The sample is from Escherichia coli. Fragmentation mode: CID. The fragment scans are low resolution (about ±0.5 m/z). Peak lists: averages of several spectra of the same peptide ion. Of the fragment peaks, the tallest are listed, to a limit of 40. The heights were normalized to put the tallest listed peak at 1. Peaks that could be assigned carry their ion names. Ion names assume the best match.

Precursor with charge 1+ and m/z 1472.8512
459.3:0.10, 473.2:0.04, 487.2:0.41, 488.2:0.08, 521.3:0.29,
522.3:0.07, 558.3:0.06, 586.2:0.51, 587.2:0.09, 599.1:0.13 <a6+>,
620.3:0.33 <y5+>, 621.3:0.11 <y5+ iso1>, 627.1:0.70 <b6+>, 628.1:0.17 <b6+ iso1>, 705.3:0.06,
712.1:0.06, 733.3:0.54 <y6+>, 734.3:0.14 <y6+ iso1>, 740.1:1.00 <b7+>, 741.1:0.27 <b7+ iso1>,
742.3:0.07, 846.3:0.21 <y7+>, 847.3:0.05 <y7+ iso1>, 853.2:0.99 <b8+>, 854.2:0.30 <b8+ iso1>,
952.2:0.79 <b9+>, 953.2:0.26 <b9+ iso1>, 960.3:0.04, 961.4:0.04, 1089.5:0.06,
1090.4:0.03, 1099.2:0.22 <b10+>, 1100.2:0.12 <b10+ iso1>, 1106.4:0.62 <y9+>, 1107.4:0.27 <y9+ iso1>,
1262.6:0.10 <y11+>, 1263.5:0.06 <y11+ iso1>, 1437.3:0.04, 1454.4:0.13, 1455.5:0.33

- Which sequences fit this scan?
  Q[Gln->pyro-Glu]VGVPYIIVFLNK - confident